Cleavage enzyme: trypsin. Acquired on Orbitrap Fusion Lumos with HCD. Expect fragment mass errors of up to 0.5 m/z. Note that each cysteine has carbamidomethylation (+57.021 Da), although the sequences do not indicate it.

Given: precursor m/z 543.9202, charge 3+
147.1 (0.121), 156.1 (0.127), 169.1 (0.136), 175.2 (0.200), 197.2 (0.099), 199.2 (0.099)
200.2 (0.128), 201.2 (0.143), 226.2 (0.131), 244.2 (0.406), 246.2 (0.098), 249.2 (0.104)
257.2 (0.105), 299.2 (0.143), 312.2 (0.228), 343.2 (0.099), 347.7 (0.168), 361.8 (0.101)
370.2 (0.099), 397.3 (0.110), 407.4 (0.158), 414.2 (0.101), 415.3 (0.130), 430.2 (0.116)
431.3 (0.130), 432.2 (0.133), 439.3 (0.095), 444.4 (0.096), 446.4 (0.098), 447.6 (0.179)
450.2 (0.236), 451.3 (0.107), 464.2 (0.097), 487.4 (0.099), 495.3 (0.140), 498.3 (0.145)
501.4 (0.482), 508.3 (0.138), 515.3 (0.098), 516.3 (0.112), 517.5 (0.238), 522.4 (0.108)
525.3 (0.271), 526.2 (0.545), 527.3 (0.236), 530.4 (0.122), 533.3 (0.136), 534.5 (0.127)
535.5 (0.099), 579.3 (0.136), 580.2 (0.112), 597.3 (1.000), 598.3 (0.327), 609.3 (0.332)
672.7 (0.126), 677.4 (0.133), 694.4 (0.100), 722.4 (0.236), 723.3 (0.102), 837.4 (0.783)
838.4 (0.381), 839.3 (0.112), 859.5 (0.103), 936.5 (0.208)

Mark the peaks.
147.1 is y1+; 244.2 is y2+; 407.4 is y3+; 522.4 is y4+; 609.3 is y5+; 722.4 is y6+; 361.8 is y6++; 837.4 is y7+; 936.5 is y8+; 517.5 is y9++; 249.2 is b2+; 450.2 is b4+; 597.3 is b5+; 694.4 is b6+; 397.3 is b7++; 226.2 is y2-H2O+; 579.3 is b5-H2O+; 598.3 is b5+ isotope; 723.3 is y6+ isotope; 838.4 is y7+ isotope

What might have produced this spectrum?
M[Oxidation]TSNFPVDLSDYPK [99%]

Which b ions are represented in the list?
b2, b4, b5, b6 and b7.

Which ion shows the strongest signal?
Assignment for m/z 597.3: b5+, i.e. the first 5 residues (MTSNF), charge 1+.

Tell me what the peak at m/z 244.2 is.
Identity of m/z 244.2: y2+ - the last 2 residues (PK), charge 1+.